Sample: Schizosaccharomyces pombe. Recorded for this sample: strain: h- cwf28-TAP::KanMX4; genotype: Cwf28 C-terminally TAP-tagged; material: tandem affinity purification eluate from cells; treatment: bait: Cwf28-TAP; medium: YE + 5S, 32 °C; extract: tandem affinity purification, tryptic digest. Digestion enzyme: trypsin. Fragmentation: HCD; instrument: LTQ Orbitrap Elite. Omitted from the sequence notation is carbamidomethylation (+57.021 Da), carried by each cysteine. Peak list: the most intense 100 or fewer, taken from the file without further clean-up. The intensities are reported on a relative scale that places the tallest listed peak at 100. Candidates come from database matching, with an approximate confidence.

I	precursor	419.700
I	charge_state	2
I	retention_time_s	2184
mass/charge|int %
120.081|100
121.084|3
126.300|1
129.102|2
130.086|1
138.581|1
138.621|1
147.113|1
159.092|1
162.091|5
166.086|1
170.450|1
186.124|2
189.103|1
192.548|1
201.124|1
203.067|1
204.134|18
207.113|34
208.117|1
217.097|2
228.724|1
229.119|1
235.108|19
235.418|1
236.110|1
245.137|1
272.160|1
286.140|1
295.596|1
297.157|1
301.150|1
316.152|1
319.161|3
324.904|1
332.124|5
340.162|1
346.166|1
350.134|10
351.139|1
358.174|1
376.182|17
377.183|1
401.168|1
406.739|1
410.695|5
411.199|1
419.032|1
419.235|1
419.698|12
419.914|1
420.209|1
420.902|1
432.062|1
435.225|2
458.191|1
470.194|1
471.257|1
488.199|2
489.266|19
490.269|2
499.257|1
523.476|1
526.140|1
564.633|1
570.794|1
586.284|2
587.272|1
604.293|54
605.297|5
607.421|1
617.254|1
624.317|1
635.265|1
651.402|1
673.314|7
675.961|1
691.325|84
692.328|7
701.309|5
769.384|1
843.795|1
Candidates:
#1 FSDLGDGK, 99%
Calculated monoisotopic mass: 837.3868 Da; Species: Schizosaccharomyces pombe; Observed mass: 837.385 Da; Stretches of unproven order: none
Fragment assignments: 147.113 y1; 204.134 y2; 319.161 y3; 376.182 y4; 489.266 y5; 245.137 y5++; 604.293 y6; 691.325 y7; 346.166 y7++; 235.108 b2; 350.134 b3; 635.265 b6; 129.102 y1-H2O; 130.086 y1-NH3; 186.124 y2-H2O; 301.150 y3-H2O; 358.174 y4-H2O; 471.257 y5-H2O; 586.284 y6-H2O; 587.272 y6-NH3; 673.314 y7-H2O; 217.097 b2-H2O; 332.124 b3-H2O; 617.254 b6-H2O; 207.113 a2; 410.695 p-H2O++; 419.698 p++; 201.124 int. DL-CO; 203.067 int. SD; 229.119 int. DL; 286.140 int. DLG; 316.152 int. SDL; 401.168 int. DLGD; 120.081 imm F; 121.084 imm F isotope; 208.117 a2 isotope; 236.110 b2 isotope; 351.139 b3 isotope; 377.183 y4 isotope; 411.199 p-H2O++ isotope; 490.269 y5 isotope; 605.297 y6 isotope; 692.328 y7 isotope